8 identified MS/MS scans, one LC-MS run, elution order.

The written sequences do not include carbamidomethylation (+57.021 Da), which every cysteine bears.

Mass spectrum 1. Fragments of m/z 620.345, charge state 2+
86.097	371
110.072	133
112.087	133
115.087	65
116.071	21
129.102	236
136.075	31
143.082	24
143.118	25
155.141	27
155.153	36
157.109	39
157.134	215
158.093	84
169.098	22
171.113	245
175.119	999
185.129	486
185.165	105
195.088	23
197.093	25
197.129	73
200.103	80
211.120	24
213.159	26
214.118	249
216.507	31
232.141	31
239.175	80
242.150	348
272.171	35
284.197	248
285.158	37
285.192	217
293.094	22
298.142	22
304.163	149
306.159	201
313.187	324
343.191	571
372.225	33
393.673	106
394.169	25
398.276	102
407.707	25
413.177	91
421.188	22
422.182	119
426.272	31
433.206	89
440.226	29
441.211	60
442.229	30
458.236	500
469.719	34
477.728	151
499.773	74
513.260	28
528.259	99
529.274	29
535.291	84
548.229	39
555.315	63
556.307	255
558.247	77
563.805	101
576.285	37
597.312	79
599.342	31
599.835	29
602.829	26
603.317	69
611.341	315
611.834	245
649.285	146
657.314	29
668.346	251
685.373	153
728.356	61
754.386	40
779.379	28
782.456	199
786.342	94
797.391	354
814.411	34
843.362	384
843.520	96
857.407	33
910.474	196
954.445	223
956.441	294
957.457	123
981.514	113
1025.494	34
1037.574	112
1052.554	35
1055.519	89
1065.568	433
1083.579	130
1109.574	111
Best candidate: LGAALEARPGER (99%)
Theoretical neutral mass: 1238.6731 Da; Intensity explained: 57%; Bond coverage: 9 of 11; Taxon: Frankia alni
Fragment ions: 175.119 (y1) | 343.191 (y6^2) | 458.236 (y4) | 1065.568 (b11) | 86.097 (Imm-L/I) | 797.391 (y7-17) | 242.150 (b3) | 313.187 (b4) | 611.341 (prec-18^2) | 668.346 (y6-17) | 171.113 (b2) | 611.834 (prec-17^2) | 285.192 (a4) | 782.456 (b8) | 910.474 (y8-17) | 685.373 (y6) | 304.163 (y2) | 112.087 (Imm-R-17) | 981.514 (y9-17) | 1037.574 (a11) | 1109.574 (y11-17) | 398.276 (a5) | 563.805 (y11^2) | 535.291 (y10^2) | 158.093 (y1-17) | 200.103 (internal GAA) | 597.312 (y5-17) | 499.773 (y9^2) | 115.087 (internal AA-28) | 555.315 (b6) | 441.211 (y4-17) | 157.109 (y1-18) | 1052.554 (y10-17) | 814.411 (y7) | 426.272 (b5) | 440.226 (y4-18) | 407.707 (y7^2) | 143.118 (a2) | 143.082 (internal AA)
Probably mixed in: ALVIGHTDEER, 2+, precursor 620.32. Ions: 185.129 (b2) | 284.197 (b3) | 433.206 (y3) | 548.229 (y4) | 786.342 (y6) | 843.362 (y7) | 956.441 (y8) | 1055.519 (y9)

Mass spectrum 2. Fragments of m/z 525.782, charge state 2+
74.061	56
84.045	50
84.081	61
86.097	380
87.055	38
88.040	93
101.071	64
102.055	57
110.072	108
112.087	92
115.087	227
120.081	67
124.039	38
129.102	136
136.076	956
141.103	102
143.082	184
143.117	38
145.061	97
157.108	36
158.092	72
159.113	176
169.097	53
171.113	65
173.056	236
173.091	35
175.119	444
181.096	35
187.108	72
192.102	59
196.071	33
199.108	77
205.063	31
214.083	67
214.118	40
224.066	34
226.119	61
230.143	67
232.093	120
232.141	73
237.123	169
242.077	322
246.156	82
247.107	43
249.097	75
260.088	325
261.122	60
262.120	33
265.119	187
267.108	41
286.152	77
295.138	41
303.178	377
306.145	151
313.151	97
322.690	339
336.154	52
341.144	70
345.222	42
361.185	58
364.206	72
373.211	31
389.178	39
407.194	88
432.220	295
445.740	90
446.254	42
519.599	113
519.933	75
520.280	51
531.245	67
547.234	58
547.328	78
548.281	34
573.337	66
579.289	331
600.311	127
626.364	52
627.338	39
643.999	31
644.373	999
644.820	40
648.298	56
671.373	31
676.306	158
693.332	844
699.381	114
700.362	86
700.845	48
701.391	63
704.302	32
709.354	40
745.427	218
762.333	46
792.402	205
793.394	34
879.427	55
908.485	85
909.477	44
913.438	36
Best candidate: AAYTPTTVRA (99%)
Theoretical neutral mass: 1049.5506 Da; Intensity explained: 31%; Bond coverage: 5 of 9; Taxon: Frankia alni
Fragment ions: 644.373 (y6) | 136.076 (Imm-Y) | 322.690 (y6^2) | 115.087 (a2) | 745.427 (y7) | 143.082 (b2) | 306.145 (b3) | 112.087 (Imm-R-17) | 445.740 (y8-18^2) | 407.194 (b4) | 908.485 (y8) | 246.156 (y2) | 364.206 (y7-18^2) | 74.061 (Imm-T) | 336.154 (internal AYT) | 626.364 (y6-18) | 345.222 (y3) | 389.178 (b4-18) | 373.211 (y7^2)
Probably mixed in: DGSVNFEQR, 2+, precursor 526.24. Ions: 173.056 (b2) | 175.119 (y1) | 260.088 (b3) | 303.178 (y2) | 432.220 (y3) | 579.289 (y4) | 693.332 (y5) | 792.402 (y6) | 879.427 (y7)

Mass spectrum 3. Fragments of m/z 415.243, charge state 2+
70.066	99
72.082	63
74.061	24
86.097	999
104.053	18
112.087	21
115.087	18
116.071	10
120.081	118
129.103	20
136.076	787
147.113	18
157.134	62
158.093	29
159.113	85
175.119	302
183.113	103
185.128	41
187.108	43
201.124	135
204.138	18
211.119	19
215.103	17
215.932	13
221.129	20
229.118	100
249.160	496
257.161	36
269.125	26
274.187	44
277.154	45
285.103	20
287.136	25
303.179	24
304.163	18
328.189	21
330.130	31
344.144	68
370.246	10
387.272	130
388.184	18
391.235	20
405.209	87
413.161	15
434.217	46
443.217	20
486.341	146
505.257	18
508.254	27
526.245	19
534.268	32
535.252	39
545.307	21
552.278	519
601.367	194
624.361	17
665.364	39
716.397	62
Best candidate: LDDVIVR (99%)
Theoretical neutral mass: 828.4705 Da; Intensity explained: 45%; Bond coverage: 6 of 6; Taxon: Frankia alni
Fragment ions: 86.097 (Imm-L/I) | 175.119 (y1) | 601.367 (y5) | 486.341 (y4) | 201.124 (a2) | 387.272 (y3) | 229.118 (b2) | 344.144 (b3) | 72.082 (Imm-V) | 716.397 (y6) | 274.187 (y2) | 187.108 (internal DV-28) | 257.161 (y2-17) | 330.130 (internal DDV) | 158.093 (y1-17) | 328.189 (internal DVI) | 112.087 (Imm-R-17) | 443.217 (b4) | 215.103 (internal DV) | 370.246 (y3-17)

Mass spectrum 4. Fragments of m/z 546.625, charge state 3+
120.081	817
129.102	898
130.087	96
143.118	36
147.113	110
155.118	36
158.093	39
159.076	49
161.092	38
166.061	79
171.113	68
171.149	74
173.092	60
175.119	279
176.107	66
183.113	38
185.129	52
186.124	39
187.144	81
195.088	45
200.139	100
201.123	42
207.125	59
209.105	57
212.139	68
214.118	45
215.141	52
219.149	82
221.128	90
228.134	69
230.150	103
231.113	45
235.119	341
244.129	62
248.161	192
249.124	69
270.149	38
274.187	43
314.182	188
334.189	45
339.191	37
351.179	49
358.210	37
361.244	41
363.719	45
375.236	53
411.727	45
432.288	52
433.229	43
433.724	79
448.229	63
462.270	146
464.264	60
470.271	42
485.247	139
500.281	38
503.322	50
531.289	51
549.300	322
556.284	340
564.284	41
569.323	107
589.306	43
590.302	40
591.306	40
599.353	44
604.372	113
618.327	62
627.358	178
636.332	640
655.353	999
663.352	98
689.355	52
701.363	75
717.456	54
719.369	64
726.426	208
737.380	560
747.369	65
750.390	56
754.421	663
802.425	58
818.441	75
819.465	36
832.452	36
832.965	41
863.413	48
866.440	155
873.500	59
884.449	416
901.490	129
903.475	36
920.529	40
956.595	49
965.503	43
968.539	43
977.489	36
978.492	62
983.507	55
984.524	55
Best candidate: GGRVDAVVFTSSSTVR (99%)
Theoretical neutral mass: 1636.8533 Da; Intensity explained: 57%; Bond coverage: 11 of 15; Taxon: Frankia alni
Fragment ions: 655.353 (b7) | 120.081 (Imm-F) | 754.421 (b8) | 636.332 (y6) | 737.380 (y7) | 884.449 (y8) | 556.284 (b6) | 549.300 (y5) | 175.119 (y1) | 726.426 (a8) | 627.358 (a7) | 866.440 (y8-18) | 462.270 (y4) | 485.247 (b5) | 901.490 (b9) | 221.128 (internal FT-28) | 433.724 (y8-18^2) | 249.124 (internal FT) | 171.113 (internal AV) | 719.369 (y7-18) | 618.327 (y6-18) | 873.500 (a9) | 984.524 (b10-18) | 375.236 (y3) | 531.289 (y5-18) | 231.113 (internal FT-18) | 965.503 (y9-18) | 274.187 (y2) | 201.123 (internal TV) | 158.093 (y1-17) | 183.113 (internal TV-18) | 358.210 (y3-17) | 143.118 (internal AV-28)

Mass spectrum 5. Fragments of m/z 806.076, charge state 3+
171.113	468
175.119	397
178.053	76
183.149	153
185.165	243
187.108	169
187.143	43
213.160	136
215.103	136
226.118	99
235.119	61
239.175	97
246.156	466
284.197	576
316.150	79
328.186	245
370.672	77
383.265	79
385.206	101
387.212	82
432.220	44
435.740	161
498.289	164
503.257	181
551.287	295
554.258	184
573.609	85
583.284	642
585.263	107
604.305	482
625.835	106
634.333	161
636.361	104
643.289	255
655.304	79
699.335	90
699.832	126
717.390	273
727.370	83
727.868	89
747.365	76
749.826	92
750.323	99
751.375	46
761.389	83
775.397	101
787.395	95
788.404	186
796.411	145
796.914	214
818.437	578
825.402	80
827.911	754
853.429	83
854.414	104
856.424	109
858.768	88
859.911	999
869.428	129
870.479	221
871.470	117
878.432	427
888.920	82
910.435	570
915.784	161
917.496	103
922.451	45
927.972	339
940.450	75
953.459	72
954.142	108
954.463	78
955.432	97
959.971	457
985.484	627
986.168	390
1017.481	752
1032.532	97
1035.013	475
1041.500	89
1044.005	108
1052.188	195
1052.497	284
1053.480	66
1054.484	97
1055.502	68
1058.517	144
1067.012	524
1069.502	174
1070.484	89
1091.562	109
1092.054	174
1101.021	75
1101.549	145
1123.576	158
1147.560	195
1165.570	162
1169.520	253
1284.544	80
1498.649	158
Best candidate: AVIVDVTPQVNDPSRTM[+15.9949]TTAER (90%)
Theoretical neutral mass: 2415.2064 Da; Intensity explained: 47%; Bond coverage: 8 of 21; Taxon: Frankia alni
Fragment ions: 859.911 (y15^2) | 827.911 (y15-64^2) | 1017.481 (y18^2) | 583.284 (y10^2) | 985.484 (y18-64^2) | 284.197 (b3) | 910.435 (y16^2) | 1067.012 (y19^2) | 1035.013 (y19-64^2) | 171.113 (b2) | 959.971 (y17^2) | 878.432 (y16-64^2) | 175.119 (y1) | 927.972 (y17-64^2) | 551.287 (y10-64^2) | 328.186 (internal IVD) | 1147.560 (y10-18) | 554.258 (internal PQVND) | 498.289 (b5) | 1165.570 (y10) | 316.150 (internal DVT) | 383.265 (b4)

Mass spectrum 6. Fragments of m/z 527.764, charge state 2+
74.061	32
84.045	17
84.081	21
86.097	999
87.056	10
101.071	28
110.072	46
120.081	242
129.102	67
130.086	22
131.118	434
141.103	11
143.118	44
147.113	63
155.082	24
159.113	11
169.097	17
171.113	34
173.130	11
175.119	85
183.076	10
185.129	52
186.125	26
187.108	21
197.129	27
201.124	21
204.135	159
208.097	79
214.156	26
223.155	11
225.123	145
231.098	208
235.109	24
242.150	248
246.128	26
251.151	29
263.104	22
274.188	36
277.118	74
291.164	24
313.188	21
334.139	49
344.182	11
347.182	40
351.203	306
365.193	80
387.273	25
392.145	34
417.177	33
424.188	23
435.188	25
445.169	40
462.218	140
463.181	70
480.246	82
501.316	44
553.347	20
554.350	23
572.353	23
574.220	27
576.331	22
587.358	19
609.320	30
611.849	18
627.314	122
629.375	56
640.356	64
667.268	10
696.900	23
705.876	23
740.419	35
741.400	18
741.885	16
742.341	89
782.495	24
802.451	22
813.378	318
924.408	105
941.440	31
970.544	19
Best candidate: LQADFEFGK (99%)
Theoretical neutral mass: 1053.5131 Da; Intensity explained: 63%; Bond coverage: 8 of 8; Taxon: Frankia alni
Fragment ions: 86.097 (Imm-L/I) | 813.378 (y7) | 351.203 (y3) | 242.150 (b2) | 120.081 (Imm-F) | 204.135 (y2) | 225.123 (b2-17) | 462.218 (y8-18^2) | 627.314 (y5) | 924.408 (y8-17) | 742.341 (y6) | 480.246 (y4) | 277.118 (internal FE) | 463.181 (internal ADFE) | 129.102 (y1-18) | 147.113 (y1) | 334.139 (internal ADF) | 392.145 (internal DFE) | 941.440 (y8) | 101.071 (Imm-Q) | 214.156 (a2) | 186.125 (y2-18) | 235.109 (internal DF-28) | 424.188 (internal FEF) | 263.104 (internal DF) | 130.086 (y1-17) | 84.081 (Imm-K-17) | 313.188 (b3) | 187.108 (y2-17) | 84.045 (Imm-E-18)

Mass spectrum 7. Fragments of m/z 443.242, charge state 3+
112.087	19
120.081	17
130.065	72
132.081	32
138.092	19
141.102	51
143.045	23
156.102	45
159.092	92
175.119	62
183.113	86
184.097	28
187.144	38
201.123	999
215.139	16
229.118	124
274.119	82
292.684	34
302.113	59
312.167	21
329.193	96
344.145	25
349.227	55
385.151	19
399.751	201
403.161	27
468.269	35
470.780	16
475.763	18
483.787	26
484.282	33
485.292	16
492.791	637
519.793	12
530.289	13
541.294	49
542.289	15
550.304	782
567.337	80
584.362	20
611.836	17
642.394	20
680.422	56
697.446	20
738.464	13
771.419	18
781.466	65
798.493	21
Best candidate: DLDWTIVRPGR (99%)
Theoretical neutral mass: 1326.7044 Da; Intensity explained: 88%; Bond coverage: 8 of 10; Taxon: Frankia alni
Fragment ions: 201.123 (a2) | 550.304 (y9^2) | 492.791 (y8^2) | 399.751 (y7^2) | 229.118 (b2) | 329.193 (y3) | 159.092 (Imm-W) | 274.119 (internal DW-28) | 567.337 (y5-17) | 781.466 (y7-17) | 175.119 (y1) | 302.113 (internal DW) | 680.422 (y6-17) | 349.227 (y6^2) | 541.294 (y9-18^2) | 187.144 (internal TI-28) | 468.269 (y4-17) | 292.684 (y5^2) | 484.282 (y8-17^2) | 403.161 (internal DWT) | 483.787 (y8-18^2) | 344.145 (b3) | 798.493 (y7) | 312.167 (y3-17) | 584.362 (y5) | 697.446 (y6) | 112.087 (Imm-R-17) | 385.151 (internal DWT-18) | 485.292 (y4) | 215.139 (internal TI)

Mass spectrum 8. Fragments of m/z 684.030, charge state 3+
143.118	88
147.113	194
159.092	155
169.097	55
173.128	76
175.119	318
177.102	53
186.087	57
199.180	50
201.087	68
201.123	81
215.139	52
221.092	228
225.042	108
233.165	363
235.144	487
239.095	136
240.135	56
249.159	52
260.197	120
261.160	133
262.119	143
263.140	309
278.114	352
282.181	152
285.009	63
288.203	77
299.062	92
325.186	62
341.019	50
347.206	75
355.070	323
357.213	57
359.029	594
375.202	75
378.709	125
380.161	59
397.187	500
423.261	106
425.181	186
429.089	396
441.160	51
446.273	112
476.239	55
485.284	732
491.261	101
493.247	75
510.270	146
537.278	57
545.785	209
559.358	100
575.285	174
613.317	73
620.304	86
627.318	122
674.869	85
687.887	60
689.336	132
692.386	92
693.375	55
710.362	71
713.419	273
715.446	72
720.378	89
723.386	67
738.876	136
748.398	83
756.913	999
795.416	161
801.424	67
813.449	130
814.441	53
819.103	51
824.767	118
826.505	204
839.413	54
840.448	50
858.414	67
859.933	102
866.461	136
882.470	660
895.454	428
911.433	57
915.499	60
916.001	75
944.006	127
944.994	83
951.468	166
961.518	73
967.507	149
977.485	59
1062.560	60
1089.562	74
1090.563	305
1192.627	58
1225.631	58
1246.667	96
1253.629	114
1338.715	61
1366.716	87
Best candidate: YGGFIPGIRPGNPTAEYLK (99%)
Theoretical neutral mass: 2049.0684 Da; Intensity explained: 22%; Bond coverage: 9 of 18; Taxon: Frankia alni
Fragment ions: 756.913 (y14^2) | 397.187 (a4) | 278.114 (b3) | 221.092 (b2) | 147.113 (y1) | 425.181 (b4) | 813.449 (y15^2) | 944.006 (y18^2) | 260.197 (y2) | 423.261 (y3) | 748.398 (y14-17^2) | 916.001 (y17^2+i) | 1089.562 (y10) | 961.518 (b9) | 915.499 (y17^2)

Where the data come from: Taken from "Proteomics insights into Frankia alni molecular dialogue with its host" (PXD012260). The sample was prepared from Frankia alni ACN14a. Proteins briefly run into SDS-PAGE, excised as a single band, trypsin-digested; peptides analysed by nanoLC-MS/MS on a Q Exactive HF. The sample: strain: ACN14a. The peptides come from proteins digested with trypsin.